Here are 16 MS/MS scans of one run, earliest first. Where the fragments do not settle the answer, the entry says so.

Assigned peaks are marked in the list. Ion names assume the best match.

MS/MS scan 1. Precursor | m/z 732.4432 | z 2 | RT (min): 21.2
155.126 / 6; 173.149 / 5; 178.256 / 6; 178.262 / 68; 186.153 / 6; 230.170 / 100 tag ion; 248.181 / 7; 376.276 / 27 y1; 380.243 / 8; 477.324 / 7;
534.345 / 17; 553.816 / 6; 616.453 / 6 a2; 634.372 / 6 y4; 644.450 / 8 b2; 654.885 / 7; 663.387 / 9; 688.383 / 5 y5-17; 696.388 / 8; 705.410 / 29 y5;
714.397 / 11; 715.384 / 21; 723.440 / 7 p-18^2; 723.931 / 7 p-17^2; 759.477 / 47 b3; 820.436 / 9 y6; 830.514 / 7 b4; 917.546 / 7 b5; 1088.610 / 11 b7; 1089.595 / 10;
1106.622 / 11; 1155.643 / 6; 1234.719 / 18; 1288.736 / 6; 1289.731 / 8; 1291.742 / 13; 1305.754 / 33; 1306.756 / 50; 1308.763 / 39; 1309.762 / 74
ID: [+229.1629]-GK[+229.1629]DASGNK[+229.1629]
Posterior probability: 99%
Precursor mass error: +0.4 ppm

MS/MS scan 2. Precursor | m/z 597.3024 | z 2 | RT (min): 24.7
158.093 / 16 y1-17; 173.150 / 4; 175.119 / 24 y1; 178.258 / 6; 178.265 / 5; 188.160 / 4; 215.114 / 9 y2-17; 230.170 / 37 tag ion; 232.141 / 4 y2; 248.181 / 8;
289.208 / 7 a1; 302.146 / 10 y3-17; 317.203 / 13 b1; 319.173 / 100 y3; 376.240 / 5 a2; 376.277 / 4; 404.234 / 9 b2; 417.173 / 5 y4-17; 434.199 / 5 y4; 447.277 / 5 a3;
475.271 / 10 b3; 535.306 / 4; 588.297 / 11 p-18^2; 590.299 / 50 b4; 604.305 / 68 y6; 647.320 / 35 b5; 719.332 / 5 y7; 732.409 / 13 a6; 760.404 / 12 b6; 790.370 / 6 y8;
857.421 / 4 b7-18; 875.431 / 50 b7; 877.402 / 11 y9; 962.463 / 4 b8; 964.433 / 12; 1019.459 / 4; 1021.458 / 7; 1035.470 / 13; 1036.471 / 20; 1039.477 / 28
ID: [+229.1629]-SSADGLDSGR
Posterior probability: 99%
Precursor mass error: +1.3 ppm

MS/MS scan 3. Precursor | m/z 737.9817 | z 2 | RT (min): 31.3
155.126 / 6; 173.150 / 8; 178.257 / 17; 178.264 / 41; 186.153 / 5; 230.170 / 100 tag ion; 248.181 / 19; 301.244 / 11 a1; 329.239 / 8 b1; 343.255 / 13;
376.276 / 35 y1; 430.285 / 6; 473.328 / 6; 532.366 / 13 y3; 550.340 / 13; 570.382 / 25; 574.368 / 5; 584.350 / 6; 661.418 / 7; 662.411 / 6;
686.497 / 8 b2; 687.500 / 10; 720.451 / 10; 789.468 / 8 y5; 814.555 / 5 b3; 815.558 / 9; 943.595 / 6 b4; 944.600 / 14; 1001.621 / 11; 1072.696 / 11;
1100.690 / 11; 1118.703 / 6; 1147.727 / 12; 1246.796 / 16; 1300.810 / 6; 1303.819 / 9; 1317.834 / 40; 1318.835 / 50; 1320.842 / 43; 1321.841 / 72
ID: [+229.1629]-VK[+229.1629]QEGVK[+229.1629]
Posterior probability: 99%
Precursor mass error: +0.1 ppm

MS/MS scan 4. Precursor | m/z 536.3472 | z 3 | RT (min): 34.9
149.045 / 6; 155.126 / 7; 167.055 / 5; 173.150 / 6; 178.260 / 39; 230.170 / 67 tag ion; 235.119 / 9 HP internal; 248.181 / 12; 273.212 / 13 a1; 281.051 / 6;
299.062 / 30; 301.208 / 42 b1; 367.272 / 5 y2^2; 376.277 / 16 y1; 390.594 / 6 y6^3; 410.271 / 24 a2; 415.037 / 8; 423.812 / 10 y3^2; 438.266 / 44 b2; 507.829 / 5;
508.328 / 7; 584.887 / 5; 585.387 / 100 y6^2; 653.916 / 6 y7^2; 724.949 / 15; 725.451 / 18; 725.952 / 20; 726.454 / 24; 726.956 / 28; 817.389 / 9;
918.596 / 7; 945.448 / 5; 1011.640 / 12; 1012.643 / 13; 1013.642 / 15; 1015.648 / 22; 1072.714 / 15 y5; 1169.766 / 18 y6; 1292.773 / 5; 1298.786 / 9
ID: [+229.1629]-AHPPELK[+229.1629]K[+229.1629]
Posterior probability: 99%
Precursor mass error: +1.4 ppm

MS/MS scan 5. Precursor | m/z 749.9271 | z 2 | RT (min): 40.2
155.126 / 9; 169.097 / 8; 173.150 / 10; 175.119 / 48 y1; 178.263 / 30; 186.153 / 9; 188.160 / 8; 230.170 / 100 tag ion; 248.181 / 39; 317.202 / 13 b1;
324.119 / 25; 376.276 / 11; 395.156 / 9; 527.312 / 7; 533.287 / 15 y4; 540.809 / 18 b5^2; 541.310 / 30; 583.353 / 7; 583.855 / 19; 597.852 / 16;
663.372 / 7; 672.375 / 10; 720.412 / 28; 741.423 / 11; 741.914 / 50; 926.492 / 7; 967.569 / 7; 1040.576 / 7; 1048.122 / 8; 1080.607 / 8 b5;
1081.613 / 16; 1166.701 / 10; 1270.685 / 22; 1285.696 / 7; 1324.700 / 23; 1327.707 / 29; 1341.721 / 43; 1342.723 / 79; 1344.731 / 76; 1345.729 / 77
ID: [+229.1629]-SYK[+229.1629]ENIMR
Posterior probability: 90%
Precursor mass error: +1.1 ppm

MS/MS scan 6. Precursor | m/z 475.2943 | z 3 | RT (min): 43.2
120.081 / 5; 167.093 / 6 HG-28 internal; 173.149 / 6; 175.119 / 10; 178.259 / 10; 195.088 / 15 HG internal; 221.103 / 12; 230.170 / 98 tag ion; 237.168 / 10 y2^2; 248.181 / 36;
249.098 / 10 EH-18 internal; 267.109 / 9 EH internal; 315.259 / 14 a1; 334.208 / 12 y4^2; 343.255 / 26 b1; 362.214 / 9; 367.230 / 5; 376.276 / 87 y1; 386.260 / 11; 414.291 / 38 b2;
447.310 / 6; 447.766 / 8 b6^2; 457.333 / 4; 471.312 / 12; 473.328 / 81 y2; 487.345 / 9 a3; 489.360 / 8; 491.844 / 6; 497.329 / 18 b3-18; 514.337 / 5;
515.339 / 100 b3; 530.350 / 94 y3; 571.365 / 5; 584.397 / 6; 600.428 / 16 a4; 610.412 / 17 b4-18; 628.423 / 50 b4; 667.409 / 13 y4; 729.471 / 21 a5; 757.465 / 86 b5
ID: [+229.1629]-LATIEHGPK[+229.1629]
Posterior probability: 99%
Precursor mass error: +0.7 ppm

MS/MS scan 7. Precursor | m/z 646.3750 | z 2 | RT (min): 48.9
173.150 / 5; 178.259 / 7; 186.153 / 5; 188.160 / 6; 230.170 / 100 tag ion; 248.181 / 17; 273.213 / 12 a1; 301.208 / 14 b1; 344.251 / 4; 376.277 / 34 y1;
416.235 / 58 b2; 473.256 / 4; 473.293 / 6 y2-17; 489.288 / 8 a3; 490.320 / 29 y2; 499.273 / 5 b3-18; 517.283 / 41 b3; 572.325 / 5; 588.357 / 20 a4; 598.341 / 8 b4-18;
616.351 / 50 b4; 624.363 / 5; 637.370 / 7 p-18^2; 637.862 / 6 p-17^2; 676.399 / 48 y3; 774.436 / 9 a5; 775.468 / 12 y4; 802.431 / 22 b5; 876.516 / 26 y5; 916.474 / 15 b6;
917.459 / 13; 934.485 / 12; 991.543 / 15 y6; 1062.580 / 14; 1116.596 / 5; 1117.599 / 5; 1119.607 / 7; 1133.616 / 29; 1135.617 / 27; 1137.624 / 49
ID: [+229.1629]-ADTVWNK[+229.1629]
Posterior probability: 99%
Precursor mass error: +1.3 ppm

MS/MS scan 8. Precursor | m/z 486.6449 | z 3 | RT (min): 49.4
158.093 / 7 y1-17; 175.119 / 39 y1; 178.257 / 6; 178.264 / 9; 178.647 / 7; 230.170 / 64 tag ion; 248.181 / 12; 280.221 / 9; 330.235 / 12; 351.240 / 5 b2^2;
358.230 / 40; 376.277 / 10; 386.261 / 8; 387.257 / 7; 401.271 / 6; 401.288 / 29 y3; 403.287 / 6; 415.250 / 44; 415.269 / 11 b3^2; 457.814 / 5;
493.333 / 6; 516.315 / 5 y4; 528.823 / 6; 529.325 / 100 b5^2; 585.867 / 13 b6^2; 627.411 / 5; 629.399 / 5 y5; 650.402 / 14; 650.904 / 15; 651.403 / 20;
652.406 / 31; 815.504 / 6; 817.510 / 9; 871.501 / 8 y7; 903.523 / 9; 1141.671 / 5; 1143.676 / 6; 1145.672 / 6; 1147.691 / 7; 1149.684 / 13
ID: [+229.1629]-K[+229.1629]NQLDLLR
Posterior probability: 99%
Precursor mass error: -0.2 ppm

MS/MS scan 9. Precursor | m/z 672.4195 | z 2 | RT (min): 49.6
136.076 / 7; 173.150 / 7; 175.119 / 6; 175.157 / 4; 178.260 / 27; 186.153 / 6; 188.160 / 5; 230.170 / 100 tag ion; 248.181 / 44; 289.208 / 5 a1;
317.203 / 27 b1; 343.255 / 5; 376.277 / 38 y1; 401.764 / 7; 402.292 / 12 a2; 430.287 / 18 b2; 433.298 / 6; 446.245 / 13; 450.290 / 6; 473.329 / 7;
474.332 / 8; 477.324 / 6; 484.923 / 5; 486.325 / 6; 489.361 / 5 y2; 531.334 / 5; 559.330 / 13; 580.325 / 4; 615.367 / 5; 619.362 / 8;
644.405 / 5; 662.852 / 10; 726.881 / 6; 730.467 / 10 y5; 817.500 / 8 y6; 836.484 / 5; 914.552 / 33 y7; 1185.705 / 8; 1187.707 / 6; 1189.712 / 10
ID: [+229.1629]-SLPSGPSLK[+229.1629]
Posterior probability: 99%
Precursor mass error: +1.4 ppm

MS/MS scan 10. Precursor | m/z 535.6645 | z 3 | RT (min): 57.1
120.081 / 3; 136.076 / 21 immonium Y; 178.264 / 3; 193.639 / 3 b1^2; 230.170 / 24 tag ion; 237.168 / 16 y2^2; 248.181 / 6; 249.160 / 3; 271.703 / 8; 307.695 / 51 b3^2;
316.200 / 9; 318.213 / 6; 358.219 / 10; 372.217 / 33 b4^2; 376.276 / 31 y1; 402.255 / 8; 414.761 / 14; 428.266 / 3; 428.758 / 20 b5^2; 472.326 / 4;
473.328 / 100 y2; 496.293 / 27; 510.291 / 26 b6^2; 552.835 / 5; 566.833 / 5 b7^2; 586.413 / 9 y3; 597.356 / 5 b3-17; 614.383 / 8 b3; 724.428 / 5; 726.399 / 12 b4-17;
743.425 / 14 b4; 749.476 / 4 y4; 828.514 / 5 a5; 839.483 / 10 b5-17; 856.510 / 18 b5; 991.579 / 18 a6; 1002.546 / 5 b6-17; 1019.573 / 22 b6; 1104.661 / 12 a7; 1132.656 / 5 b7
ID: [+229.1629]-RIDELYLPK[+229.1629]
Posterior probability: 99%
Precursor mass error: +0.8 ppm

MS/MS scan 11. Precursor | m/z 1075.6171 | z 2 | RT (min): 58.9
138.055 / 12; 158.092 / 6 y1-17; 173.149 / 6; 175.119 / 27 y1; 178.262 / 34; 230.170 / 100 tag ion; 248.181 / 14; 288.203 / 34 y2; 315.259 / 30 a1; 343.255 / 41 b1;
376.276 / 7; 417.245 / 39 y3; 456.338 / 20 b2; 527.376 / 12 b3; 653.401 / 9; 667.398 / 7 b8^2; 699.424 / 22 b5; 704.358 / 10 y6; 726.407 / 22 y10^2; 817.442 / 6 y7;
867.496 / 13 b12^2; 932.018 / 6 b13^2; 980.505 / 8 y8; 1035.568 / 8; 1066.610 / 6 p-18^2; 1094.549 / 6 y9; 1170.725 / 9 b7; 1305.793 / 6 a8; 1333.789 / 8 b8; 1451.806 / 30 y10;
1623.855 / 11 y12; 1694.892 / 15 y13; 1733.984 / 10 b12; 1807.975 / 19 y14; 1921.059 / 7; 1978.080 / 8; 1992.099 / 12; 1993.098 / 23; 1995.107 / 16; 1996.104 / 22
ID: [+229.1629]-ILAGDK[+229.1629]NYITADELR
Posterior probability: 99%
Precursor mass error: +2.2 ppm

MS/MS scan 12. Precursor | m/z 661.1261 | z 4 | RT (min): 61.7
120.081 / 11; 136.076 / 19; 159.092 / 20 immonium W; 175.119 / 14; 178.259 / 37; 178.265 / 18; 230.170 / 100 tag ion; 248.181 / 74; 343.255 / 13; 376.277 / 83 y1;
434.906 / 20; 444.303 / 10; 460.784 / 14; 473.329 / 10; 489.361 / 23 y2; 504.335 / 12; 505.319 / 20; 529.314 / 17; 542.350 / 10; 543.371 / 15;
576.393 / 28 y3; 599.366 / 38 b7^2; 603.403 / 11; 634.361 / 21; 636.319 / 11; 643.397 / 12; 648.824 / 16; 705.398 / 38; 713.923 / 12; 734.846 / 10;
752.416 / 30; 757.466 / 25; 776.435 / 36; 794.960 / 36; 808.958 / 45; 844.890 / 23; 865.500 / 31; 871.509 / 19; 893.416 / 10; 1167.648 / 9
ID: [+229.1629]-VDIK[+229.1629]APDVEGQGPDWSLK[+229.1629]
Posterior probability: 60%
Also possible: something unlisted (40%)

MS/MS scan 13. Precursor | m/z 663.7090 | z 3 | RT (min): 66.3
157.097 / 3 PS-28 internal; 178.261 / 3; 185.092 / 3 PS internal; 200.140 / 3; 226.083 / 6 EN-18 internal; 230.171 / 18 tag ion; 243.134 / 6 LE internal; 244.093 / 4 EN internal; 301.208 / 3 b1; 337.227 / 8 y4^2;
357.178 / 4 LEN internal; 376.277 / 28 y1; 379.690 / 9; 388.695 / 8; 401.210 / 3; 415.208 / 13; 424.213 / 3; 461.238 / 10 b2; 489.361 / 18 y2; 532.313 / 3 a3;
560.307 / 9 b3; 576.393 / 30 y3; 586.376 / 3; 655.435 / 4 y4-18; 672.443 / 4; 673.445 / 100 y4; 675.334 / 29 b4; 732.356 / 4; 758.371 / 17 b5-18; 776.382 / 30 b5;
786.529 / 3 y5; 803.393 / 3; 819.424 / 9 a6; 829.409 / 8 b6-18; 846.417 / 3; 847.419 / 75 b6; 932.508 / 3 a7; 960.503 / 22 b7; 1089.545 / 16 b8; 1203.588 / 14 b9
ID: [+229.1629]-AC[+57.0215]VDTALENLPSLK[+229.1629]
Posterior probability: 99%
Precursor mass error: +1.7 ppm

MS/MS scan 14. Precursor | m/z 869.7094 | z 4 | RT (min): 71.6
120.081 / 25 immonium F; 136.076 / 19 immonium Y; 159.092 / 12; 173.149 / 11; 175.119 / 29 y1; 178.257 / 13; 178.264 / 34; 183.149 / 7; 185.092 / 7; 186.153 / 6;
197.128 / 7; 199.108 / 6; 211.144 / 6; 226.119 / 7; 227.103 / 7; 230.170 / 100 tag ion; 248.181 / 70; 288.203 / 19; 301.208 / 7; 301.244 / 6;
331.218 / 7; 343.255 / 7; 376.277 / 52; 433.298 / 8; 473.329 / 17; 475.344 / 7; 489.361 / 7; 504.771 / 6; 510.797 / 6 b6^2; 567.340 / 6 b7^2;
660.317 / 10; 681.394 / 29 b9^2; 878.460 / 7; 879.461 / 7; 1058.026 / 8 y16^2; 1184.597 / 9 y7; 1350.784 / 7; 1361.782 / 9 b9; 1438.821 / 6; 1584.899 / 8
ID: [+229.1629]-FNRYPLIIDPSGQATEFIMNEYK[+229.1629]DR
Posterior probability: 60%
Also possible: something unlisted (40%)

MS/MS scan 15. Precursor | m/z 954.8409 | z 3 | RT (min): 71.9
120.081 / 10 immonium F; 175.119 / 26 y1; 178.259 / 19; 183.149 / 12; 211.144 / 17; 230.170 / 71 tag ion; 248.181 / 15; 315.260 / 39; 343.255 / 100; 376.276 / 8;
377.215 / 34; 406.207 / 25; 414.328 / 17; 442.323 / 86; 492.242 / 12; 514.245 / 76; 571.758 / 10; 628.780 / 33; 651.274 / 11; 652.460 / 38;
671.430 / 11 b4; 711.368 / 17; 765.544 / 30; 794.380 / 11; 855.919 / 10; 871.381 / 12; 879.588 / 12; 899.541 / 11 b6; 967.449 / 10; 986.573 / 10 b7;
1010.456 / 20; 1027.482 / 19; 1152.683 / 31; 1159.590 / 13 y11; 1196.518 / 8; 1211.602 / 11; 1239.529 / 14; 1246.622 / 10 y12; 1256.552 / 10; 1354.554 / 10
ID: [+229.1629]-QITVIDSPC[+57.0215]FIISPC[+57.0215]NSSAALALR
Posterior probability: 85%
Also possible: something unlisted (15%)
Precursor mass error: +0.9 ppm
Likely interfering peptide: [+229.1629]-LVPLLNTGDIIIDGGNSEYRDTTR (3+, m/z 954.51): 377.215 (y3), 442.323 (b2), 492.242 (y4), 652.460 (b4), 765.544 (b5), 879.588 (b6), 1027.482 (y8), 1152.683 (b9)

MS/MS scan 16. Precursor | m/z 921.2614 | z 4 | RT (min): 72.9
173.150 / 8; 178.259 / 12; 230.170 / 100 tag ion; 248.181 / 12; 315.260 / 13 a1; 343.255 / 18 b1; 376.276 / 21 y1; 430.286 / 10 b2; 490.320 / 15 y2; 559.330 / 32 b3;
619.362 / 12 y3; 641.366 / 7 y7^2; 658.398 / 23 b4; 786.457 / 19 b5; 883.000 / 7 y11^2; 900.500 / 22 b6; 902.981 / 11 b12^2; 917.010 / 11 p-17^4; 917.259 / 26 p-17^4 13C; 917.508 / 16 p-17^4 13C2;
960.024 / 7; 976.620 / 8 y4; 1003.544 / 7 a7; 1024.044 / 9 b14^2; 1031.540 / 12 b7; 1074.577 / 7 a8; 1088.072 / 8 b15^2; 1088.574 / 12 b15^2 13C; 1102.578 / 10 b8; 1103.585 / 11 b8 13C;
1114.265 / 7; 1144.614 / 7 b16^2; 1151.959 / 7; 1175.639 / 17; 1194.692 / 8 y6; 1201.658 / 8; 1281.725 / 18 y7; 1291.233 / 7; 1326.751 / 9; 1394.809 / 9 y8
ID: [+229.1629]-LSEVQNMASEEK[+229.1629]LEQLLSSMK[+229.1629]ENK[+229.1629]
Posterior probability: 99%
Precursor mass error: +0.7 ppm

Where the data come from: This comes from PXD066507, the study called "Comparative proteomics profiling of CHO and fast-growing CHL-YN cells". Origin (species): Cricetulus griseus. Conditions of this sample: tmt channels: CHO-K1-IgG cells, CHL-YN-IgG cells, lung tissue (triplicates); fraction: 12. Digestion: trypsin. Fragment spectra were generated by HCD and measured on Orbitrap Fusion Lumos.